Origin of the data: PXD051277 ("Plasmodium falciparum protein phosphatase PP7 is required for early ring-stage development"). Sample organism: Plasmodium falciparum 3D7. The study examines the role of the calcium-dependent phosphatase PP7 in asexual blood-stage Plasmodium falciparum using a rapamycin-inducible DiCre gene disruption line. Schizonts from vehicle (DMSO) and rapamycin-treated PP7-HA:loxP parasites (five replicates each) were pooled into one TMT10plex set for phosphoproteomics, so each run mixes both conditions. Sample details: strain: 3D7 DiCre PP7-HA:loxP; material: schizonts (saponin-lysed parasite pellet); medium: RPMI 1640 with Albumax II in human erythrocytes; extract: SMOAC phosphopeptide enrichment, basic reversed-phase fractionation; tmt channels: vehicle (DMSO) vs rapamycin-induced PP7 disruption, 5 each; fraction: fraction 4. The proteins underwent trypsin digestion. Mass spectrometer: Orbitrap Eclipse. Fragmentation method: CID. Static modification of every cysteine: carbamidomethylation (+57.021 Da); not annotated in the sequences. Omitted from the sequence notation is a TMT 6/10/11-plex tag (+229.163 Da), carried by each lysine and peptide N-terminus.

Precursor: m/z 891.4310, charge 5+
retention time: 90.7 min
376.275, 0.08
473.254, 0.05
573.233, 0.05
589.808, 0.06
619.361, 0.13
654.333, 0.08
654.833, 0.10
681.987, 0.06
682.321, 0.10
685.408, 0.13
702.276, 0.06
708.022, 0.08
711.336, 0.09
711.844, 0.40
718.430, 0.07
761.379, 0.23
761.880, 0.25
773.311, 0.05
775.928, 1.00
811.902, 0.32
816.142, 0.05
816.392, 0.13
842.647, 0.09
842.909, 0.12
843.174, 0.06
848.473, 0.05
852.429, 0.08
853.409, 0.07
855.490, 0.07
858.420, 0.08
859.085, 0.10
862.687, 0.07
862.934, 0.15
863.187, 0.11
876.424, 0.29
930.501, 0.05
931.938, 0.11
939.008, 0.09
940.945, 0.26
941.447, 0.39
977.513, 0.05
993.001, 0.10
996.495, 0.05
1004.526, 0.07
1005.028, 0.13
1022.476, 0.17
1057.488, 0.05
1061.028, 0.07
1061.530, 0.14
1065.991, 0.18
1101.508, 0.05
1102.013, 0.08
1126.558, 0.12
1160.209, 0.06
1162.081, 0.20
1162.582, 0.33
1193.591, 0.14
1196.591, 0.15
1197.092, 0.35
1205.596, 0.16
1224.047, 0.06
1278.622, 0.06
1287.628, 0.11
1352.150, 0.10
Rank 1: QDVLYETDKPQTMDEASYEETVDEDAHHVNEK
Certainty: 98%
Calculated monoisotopic mass: 4452.1160 Da | Bonds covered: 22 of 31 | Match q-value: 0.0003 | Protein: High molecular weight rhoptry protein 3 (RhopH3, Q8I395) | Protein positions: 720-751 | Taxon: Plasmodium falciparum | Order taken from the database: Q1-D2, V3-L4, T7-D8, P10-T12, D14-E15, D25-H27, N30-E31
Annotation:
y1	376.28
b2	473.25
int. PQTMD	573.23
y8^2	589.81
y3	619.36
y9^2	654.33
y9^2+i	654.83
y15^3	681.99
y15^3+i	682.32
b4	685.41
int. PQTMDE	702.28
y10^2	711.84
y4	718.43
y11^2	761.38
y11^2+i	761.88
b9^2	775.93
y12^2	811.90
b5	848.47
y5	855.49
y13^2	876.42
b12-NH3^2	930.50
y14-H2O^2	931.94
b12^2	939.01
y14^2	940.95
y14^2+i	941.45
b6	977.51
b13^2	1004.53
b13^2+i	1005.03
y15^2	1022.48
y16-NH3^2	1057.49
b7-NH3	1061.53
y16^2	1065.99
y17^2	1101.51
y17^2+i	1102.01
b15^2	1126.56
b16^2	1162.08
b16^2+i	1162.58
b8	1193.59
b17-H2O^2	1196.59
b17-NH3^2	1197.09
b17^2	1205.60
b18-NH3^2	1278.62